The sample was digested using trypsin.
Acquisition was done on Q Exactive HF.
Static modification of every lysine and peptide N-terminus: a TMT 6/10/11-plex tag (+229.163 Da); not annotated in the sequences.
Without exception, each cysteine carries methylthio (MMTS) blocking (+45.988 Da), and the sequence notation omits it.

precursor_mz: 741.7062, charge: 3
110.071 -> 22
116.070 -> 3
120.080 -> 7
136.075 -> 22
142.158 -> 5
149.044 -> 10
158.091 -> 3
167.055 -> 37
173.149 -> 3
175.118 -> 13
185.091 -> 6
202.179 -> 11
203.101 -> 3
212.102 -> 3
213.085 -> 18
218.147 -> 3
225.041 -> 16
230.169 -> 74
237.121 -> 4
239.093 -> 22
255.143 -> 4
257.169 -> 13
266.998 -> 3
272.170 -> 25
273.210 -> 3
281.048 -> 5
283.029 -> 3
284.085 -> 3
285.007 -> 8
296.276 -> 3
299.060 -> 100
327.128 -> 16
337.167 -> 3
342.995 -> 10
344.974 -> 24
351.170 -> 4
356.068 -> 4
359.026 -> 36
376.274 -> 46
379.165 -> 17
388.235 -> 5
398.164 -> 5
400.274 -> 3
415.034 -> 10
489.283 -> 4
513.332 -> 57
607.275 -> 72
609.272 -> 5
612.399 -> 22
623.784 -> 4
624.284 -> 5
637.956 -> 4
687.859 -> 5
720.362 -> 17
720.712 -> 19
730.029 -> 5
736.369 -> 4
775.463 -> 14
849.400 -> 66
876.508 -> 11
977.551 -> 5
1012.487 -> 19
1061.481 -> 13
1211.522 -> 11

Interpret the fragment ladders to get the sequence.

Given a precursor m/z of 741.7062 and a charge of 3+, the neutral mass equals 2222.097 Da.

y ladder as read from the C-terminus, with water plus a proton (19.018) as the base:
y1 376.274: +357.256 = K(+229.16)
y2 513.332: +137.058 = H
y3 612.399: +99.067 = V
y4 775.463: +163.064 = Y
y5 876.508: +101.045 = T
y6 977.551: +101.043 = T
Beyond the last y ion, up to the whole peptide (MH+): 1245.55 = a gap, left open

b series, N-terminal residue first, counted from a proton (1.007):
b1 379.165: +378.158 = C(+45.99) with the terminal +229.16
b3 607.275: +228.110 = possibly D + L/I, or E + V, or M + P
b4 720.362: +113.087 = L/I
b5 849.400: +129.038 = E
b7 1061.481: +212.081 = possibly D + P

From b 1061.481, y 977.551 and the neutral mass: 185.08 = possibly A + N, or G + Q

So far the sequence reads C[228.110]LE[212.081][185.08]TTYVHK, with masses in place of the unread parts. L is written for L/I.

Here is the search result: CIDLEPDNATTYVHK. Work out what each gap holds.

Gap 228.110 -> ID (228.111)
Gap 212.081 -> PD (212.080)
Gap 185.08 -> NA (185.080)
Whole peptide: calculated 2222.112 Da, measured 2222.097.

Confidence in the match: 99%
Matched peaks:
230.169 → whole tag
607.275 → b3
849.400 → b5
513.332 → y2
376.274 → y1
612.399 → y3
136.075 → imm(Y)
110.071 → imm(H)
213.085 → internal PD
720.362 → b4
379.165 → b1
327.128 → internal PDN
775.463 → y4
257.169 → y2++
1061.481 → b7
876.508 → y5
185.091 → internal PD-CO
687.859 → y10++
398.164 → internal PDNA
388.235 → y4++
977.551 → y6
351.170 → a1
489.283 → y6++
203.101 → internal TT